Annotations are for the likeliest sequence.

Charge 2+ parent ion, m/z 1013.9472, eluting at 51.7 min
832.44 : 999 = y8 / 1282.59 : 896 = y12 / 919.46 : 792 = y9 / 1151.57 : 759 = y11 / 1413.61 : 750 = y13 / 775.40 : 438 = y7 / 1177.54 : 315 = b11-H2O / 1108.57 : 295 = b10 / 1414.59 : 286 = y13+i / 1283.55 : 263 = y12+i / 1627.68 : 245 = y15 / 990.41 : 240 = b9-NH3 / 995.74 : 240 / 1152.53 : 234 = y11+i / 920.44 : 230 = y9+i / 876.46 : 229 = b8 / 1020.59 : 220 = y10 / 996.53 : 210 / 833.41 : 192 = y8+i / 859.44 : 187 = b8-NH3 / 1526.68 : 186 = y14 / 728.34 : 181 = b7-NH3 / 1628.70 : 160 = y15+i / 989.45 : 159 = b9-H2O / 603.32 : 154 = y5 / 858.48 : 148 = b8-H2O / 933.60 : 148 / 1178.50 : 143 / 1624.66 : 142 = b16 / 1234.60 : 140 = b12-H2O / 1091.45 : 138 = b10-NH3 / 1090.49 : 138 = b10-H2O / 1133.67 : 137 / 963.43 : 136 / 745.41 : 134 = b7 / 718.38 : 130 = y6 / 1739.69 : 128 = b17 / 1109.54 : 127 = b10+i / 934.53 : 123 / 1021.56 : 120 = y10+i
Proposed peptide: NGEVTLMMMTSGGDEADLR
Conf.: 99%
PTMs: none | Elemental formula: C80H135N23O32S3 | Error: -0.4 ppm | Matched intensity: 90% | Protein: Carbamoyl phosphate synthase arginine-specific large chain, chloroplastic (CHLRE_08g358580v5, A0A2K3DGA4) | Residues: 1099-1117 | Protein's organism: Chlamydomonas reinhardtii | Stretches of unproven order: N1-V4, E15-A16, L18-R19

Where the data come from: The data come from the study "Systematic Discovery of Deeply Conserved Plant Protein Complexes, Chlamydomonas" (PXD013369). The sample material stems from Chlamydomonas reinhardtii. Experimental condition: run type: fraction series; material: whole cells; fraction: 50. Cleaved with trypsin. Fragmented by CID. Fragment masses are of low resolution, good to about 0.5 m/z.